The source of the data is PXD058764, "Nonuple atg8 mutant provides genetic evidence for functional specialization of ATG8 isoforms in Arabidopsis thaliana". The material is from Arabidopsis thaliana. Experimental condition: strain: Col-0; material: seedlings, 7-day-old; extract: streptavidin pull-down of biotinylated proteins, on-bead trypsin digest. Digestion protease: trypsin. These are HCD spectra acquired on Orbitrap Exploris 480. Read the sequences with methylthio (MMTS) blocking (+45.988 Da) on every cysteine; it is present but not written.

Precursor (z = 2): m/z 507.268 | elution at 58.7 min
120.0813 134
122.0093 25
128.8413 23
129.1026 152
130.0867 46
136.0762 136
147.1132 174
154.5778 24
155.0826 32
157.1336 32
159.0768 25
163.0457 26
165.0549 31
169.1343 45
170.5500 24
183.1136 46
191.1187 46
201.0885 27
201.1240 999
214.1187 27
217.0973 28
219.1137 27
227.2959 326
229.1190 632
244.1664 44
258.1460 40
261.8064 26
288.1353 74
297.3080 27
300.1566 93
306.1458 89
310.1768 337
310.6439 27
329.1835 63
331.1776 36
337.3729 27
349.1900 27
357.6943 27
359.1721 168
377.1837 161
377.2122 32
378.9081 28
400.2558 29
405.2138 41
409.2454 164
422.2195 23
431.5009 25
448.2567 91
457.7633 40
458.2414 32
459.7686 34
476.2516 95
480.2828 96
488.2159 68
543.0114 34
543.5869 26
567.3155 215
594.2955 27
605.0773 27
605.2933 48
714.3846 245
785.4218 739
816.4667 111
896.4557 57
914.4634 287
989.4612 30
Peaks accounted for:
147.1132	y1
310.1768	y2
409.2454	y3
480.2828	y4
567.3155	y5
714.3846	y6
357.6943	y6++
785.4218	y7
914.4634	y8
229.1190	b2
300.1566	b3
605.2933	b6
129.1026	y1-H2O
130.0867	y1-NH3
896.4557	y8-H2O
201.1240	a2
159.0768	internal-SA
191.1187	internal-AF-CO
201.0885	internal-EA
219.1137	internal-AF
258.1460	internal-SAV
288.1353	internal-AFS-H2O
306.1458	internal-AFS
377.1837	internal-AFSA
405.2138	internal-FSAV
120.0813	imm(F)
136.0762	imm(Y)
Suggested sequence: VEAFSAVYK
Conf.: 99%
Modifications: none
Chemical formula: C48H72N10O14
Calculated monoisotopic mass: 1012.5229 Da
Bonds covered: 8 of 8
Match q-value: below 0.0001
From protein: Small ribosomal subunit protein eS7z (RPS7A, Q9C514)
Order taken from the database: none